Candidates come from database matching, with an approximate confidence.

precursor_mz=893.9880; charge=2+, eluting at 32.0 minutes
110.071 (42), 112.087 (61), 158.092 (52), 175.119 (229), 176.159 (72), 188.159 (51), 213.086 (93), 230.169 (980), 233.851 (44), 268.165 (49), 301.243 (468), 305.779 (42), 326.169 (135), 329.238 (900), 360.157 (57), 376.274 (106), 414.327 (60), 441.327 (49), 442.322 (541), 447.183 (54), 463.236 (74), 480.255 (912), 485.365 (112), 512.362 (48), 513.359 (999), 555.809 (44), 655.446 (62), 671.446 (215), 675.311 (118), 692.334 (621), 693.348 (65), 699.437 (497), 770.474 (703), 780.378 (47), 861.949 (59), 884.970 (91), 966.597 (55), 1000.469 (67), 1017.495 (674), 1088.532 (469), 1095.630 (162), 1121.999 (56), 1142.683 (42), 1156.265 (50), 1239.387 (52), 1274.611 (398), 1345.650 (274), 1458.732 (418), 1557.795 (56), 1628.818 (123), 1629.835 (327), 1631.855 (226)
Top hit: [+229.1629]-VLAWAPVEPDFSAR (high)
Modified residues: a TMT 6/10/11-plex tag on the N-terminus
Molecular formula: C81[13C]4H128N19[15N]O22
Error: -0.1 ppm
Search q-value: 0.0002
Organism: Gallus gallus
Assignments:
* 112.087 = imm R-NH3
* 158.092 = y1-NH3
* 175.119 = y1
* 213.086 = internal-PD
* 230.169 = intact tag
* 268.165 = internal-APV
* 301.243 = a1
* 326.169 = internal-PVE
* 329.238 = b1
* 360.157 = internal-PDF
* 414.327 = a2
* 442.322 = b2
* 447.183 = internal-PDFS
* 480.255 = y4
* 485.365 = a3
* 513.359 = b3
* 671.446 = a4
* 675.311 = y6-NH3
* 692.334 = y6
* 699.437 = b4
* 770.474 = b5
* 966.597 = b7
* 1000.469 = y9-NH3
* 1017.495 = y9
* 1088.532 = y10
* 1095.630 = b8
* 1274.611 = y11
* 1345.650 = y12
* 1458.732 = y13

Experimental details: Sample origin: Gallus gallus. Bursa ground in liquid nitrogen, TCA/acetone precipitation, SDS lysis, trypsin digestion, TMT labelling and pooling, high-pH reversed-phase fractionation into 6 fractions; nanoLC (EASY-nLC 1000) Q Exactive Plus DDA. The sample: strain: specific-pathogen-free chicken; material: bursa of Fabricius; fraction: 5. The digest was prepared with trypsin. Instrument: Q Exactive Plus; fragmentation: HCD.